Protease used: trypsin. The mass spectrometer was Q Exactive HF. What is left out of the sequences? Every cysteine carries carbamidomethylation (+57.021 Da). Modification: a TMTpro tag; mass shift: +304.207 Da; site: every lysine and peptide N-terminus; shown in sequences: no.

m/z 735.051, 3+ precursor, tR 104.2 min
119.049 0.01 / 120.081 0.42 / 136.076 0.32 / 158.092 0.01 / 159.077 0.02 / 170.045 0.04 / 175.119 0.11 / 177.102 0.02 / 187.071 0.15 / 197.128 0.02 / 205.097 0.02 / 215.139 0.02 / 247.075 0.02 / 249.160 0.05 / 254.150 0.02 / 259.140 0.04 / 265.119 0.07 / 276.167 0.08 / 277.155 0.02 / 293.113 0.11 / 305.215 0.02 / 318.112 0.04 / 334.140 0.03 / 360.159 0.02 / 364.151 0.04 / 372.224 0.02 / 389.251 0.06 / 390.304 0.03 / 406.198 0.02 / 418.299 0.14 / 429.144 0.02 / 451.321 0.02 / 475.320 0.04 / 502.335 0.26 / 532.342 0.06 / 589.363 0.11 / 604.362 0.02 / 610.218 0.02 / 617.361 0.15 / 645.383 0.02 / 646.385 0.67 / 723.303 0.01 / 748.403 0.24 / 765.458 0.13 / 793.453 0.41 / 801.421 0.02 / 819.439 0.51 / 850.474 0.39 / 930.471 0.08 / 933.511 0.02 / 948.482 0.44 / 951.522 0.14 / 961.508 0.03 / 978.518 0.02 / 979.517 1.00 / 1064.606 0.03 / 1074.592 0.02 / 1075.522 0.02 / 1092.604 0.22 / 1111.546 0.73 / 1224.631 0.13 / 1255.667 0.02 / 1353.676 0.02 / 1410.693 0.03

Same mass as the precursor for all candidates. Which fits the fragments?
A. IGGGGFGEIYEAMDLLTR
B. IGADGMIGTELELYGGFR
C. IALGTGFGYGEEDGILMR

Answer: A
Matched b and y fragment ions: 22 for A, 3 for B and 2 for C.

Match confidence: high
Marked peaks: 979.517 (b8), 1111.546 (y9), 646.385 (b5), 819.439 (y7), 948.482 (y8), 120.081 (immonium F), 793.453 (b6), 850.474 (b7), 136.076 (immonium Y), 502.335 (y4), 748.403 (y6), 1092.604 (b9), 617.361 (y5), 187.071 (internal-GE), 951.522 (a8), 418.299 (b1), 1224.631 (y10), 765.458 (a6), 293.113 (internal-YE), 175.119 (y1), 589.363 (b4), 276.167 (y2), 930.471 (y8-H2O), 265.119 (internal-YE-CO), 389.251 (y3), 532.342 (b3), 249.160 (internal-IY-CO), 475.320 (b2), 364.151 (internal-YEA), 318.112 (internal-AMD), 259.140 (y2-NH3), 1064.606 (a9), 334.140 (internal-FGE), 961.508 (b8-H2O), 390.304 (a1), 1410.693 (y12), 305.215 (whole tag), 215.139 (internal-LT), 277.155 (internal-IY), 205.097 (internal-GF), 1353.676 (y11), 360.159 (internal-MDL), 372.224 (y3-NH3), 801.421 (y7-H2O), 197.128 (internal-LT-H2O), 159.077 (internal-GE-CO), 1255.667 (b10), 406.198 (internal-EIY), 1074.592 (b9-H2O), 177.102 (internal-GF-CO), 247.075 (internal-MD), 158.092 (y1-NH3)